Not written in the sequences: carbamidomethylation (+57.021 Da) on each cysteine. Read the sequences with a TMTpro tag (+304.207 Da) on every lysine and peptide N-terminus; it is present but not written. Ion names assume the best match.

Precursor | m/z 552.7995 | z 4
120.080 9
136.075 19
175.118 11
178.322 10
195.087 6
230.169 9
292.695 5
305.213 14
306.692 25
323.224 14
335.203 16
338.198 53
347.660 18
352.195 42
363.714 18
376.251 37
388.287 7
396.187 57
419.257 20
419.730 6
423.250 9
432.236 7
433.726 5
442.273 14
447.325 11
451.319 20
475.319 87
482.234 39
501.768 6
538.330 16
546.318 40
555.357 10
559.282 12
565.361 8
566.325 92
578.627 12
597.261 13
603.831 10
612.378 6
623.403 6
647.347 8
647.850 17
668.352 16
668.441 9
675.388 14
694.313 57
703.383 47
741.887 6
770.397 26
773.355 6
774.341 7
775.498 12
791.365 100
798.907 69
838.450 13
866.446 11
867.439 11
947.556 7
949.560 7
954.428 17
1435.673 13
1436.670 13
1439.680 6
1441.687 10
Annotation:
- y1, 451.319
- y2, 565.361
- y4, 775.498
- y6^2+, 546.318
- y7^2+, 603.831
- y8^2+, 668.352
- y9^2+, 741.887
- y10^2+, 770.397
- y11^2+, 798.907
- y12^2+, 867.439
- y12^3+, 578.627
- b1, 376.251
- b2, 475.319
- b3, 612.378
- b3^2+, 306.692
- b4^2+, 335.203
- b5^2+, 363.714
- b7^2+, 501.768
- b8^2+, 559.282
- a2, 447.325
- immonium F, 120.080
- cleaved tag, 305.213
Peptide: AVHGGFEDCRPLNK
Confidence: very strong, 99%
Elemental formula: C84[13C]14H156N24[15N]4O27S
Calculated monoisotopic mass: 2207.1767 Da
Precursor error: -3.5 ppm
Share of listed intensity explained: 36%
Backbone bonds with an ion: 11 of 13
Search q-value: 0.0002
Source protein: Histone-lysine N-methyltransferase 2C (KMT2C, Q8NEZ4)
Observed mass: 2207.169 Da
Residues the ladder does not order: C9-R10, P11-L12

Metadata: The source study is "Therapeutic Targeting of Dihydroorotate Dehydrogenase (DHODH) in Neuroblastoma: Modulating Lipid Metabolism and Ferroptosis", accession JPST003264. organism=Homo sapiens. Sample conditions: strain: SK-N-BE(2)C; material: cells; medium: DMEM with 10% fetal bovine serum; mixed conditions: Regorafenib vs DMSO vehicle, DHODH shRNA knockdown vs LacZ control; fraction: fraction 7. The proteins had been digested by trypsin. Which instrument and fragmentation? Orbitrap Fusion Lumos and HCD.